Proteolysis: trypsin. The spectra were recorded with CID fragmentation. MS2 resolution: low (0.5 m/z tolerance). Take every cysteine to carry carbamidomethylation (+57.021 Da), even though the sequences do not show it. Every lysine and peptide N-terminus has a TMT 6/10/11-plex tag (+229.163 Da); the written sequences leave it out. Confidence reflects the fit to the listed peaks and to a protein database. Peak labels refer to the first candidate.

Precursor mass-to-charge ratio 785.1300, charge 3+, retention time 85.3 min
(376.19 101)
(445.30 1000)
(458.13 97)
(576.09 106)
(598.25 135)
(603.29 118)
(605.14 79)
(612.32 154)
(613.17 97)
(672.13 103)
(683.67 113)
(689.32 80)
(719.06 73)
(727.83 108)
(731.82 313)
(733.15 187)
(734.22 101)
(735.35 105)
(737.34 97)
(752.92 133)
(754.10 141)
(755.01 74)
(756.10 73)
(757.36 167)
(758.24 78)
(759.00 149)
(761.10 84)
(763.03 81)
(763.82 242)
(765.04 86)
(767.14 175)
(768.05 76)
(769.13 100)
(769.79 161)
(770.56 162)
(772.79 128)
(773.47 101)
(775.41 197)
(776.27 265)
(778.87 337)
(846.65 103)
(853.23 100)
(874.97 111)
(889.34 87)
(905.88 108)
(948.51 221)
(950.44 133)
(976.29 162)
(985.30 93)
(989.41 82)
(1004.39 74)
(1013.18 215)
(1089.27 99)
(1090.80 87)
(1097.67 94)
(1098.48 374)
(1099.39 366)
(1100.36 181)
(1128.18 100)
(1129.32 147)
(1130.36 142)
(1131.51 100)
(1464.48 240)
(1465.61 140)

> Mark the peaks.
y1 +K at 376.19, y4 +GVK at 889.34, y4^2 at 445.30, y5 +D at 1004.39, y8^2 +LLF at 689.32, y9^2 +E at 754.10, y12^2 +GGA at 846.65, y13^2 +G at 874.97, y14^2 +F at 948.51, y15^2 +E at 1013.18, b2 +VE at 458.13, b3 +F at 605.14, b5 +GG at 719.06, b6 +G at 776.27, b8 +AE at 976.29, b9 +L at 1089.27, b12 +LFD at 1464.48, b13^2 +G at 761.10, b15^2 +VK at 989.41, y2 or b12^2 at 733.15, parent-H2O^3 at 778.87, b12 isotope at 1465.61

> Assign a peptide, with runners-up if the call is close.
VEFGGGAELLFDGVKK
How sure: 0.99

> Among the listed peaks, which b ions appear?
b2, b3, b5, b6, b8, b9, b12, b13 and b15.